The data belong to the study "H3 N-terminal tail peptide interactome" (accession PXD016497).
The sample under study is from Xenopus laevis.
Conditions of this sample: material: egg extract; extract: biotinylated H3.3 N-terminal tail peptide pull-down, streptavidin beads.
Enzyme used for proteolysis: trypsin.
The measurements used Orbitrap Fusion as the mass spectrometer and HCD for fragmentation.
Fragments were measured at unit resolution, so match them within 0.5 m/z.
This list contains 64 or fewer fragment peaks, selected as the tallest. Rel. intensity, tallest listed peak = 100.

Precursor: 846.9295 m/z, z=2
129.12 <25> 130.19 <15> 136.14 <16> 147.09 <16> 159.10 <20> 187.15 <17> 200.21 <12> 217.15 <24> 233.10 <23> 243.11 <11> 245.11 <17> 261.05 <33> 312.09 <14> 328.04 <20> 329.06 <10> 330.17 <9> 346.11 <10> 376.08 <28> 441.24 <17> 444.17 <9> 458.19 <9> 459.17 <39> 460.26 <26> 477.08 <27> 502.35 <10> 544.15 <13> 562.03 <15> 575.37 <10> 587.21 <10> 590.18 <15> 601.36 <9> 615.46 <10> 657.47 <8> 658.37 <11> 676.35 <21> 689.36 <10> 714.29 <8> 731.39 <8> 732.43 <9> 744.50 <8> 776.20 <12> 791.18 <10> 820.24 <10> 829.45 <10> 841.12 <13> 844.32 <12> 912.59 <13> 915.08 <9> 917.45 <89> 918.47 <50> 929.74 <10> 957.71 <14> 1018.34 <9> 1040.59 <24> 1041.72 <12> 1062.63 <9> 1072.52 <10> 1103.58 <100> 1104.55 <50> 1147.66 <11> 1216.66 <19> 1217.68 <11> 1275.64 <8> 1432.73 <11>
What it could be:
1) MEDTLWAGLTDSLIK, 99%
Mods: none
Elemental formula: C75H121N17O25S
Matched intensity: 56%
Bond coverage: 9 of 14
Species: Xenopus laevis
Measured neutral mass: 1691.844 Da
What each peak is: [(129.12, "y1-18"), (147.09, "y1"), (159.10, "immonium W"), (233.10, "a2"), (243.11, "y2-17 or b2-18"), (261.05, "b2"), (376.08, "b3"), (459.17, "y9^2 or b4-18"), (460.26, "y4"), (477.08, "b4"), (575.37, "y5"), (590.18, "b5"), (658.37, "y6-18"), (676.35, "y6"), (776.20, "b6"), (917.45, "y9"), (918.47, "y9+i"), (1103.58, "y10"), (1104.55, "y10+i"), (1216.66, "y11"), (1217.68, "y11+i"), (1432.73, "y13")]